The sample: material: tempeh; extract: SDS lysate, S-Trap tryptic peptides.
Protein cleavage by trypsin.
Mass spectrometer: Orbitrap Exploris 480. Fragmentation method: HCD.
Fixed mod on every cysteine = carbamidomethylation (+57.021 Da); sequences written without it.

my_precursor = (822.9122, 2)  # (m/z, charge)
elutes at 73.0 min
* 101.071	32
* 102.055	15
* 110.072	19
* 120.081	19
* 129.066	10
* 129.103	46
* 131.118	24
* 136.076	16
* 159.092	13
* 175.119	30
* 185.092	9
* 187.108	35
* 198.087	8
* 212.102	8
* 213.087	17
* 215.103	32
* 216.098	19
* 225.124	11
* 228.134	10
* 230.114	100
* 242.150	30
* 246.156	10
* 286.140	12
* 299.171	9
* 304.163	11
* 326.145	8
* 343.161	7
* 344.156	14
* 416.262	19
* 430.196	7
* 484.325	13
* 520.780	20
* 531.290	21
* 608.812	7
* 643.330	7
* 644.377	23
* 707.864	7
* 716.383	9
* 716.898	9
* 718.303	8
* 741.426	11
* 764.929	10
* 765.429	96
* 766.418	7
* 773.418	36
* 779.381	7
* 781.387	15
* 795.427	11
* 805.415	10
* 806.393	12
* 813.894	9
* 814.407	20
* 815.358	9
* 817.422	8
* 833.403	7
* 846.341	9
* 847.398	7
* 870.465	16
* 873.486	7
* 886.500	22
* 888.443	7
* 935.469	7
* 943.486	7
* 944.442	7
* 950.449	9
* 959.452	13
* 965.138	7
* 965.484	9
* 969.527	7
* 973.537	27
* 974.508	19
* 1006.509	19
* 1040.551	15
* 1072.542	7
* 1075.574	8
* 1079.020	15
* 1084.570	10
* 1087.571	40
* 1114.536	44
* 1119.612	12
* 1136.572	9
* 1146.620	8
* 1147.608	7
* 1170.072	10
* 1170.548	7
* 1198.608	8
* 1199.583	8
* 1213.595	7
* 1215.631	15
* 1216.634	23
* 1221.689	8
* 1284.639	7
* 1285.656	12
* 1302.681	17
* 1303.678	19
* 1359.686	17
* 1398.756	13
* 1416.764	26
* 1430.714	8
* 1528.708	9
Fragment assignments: 101.071 is Q immonium | 102.055 is E immonium | 175.119 is y1+ | 187.108 is a2+ | 198.087 is AGS-H2O internal | 215.103 is b2+ | 216.098 is AGS internal | 228.134 is VAG internal | 242.150 is GLA internal | 246.156 is y2+ | 286.140 is b3+ | 343.161 is b4+ | 344.156 is AGSQ internal | 416.262 is y4+ | 430.196 is b5+ | 531.290 is y5+ | 643.330 is y12-NH3++ | 644.377 is y6+ | 773.418 is y7+ | 814.407 is parent-NH3++ | 886.500 is y8+ | 973.537 is y9+ | 1087.571 is y10+ | 1114.536 is b11+ | 1198.608 is y11-NH3+ | 1215.631 is y11+ | 1216.634 is y11+ isotope | 1284.639 is y12-H2O+ | 1285.656 is y12-NH3+ | 1302.681 is y12+ | 1303.678 is y12+ isotope | 1359.686 is y13+ | 1430.714 is y14+
Proposed sequence: DVAGSQNSLEIDGLAR (0.99)
Elemental formula: C67H113N21O27; Calculated mass: 1643.8115 Da; Explained intensity: 41%; Measured neutral mass: 1643.810 Da; Order not fixed by the main ion series: D1-V2, G13-L14